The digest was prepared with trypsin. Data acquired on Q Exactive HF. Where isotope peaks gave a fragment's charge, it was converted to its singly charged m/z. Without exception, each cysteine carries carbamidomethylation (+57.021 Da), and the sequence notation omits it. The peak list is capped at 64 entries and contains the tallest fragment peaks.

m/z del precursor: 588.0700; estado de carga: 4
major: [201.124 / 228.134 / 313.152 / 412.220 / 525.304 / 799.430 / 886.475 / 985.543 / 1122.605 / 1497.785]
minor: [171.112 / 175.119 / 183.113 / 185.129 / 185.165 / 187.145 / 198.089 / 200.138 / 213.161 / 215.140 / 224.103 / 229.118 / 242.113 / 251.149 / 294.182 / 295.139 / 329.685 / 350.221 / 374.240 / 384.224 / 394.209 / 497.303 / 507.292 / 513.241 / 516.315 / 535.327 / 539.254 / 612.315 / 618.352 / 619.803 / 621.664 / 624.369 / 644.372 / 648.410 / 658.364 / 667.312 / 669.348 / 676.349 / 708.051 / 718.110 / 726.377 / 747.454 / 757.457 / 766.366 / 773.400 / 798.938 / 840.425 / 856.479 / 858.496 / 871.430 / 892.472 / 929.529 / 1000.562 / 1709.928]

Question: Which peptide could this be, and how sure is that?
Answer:
1. DIPGSAVLVFDIHVIDFHNIK [0.99]

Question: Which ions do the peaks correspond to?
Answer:
mz,ion
171.112,int AV
185.165,int VL-CO
200.138,int NI-CO
201.124,a2
213.161,int VL
224.103,int PGS-H2O
228.134,int NI
229.118,b2
242.113,int PGS
251.149,int IH
313.152,int PGSA
329.685,y5 2+
350.221,int IHV
374.240,y3
412.220,int PGSAV
525.304,int PGSAVL
618.352,y10 2+
658.364,y5
773.400,y6
798.938,y13 2+
886.475,y7
985.543,y8
1122.605,y9
1497.785,y12
1709.928,y14

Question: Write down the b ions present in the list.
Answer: b2.

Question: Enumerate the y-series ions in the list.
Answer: y3, y5, y6, y7, y8, y9, y10, y12, y13 and y14.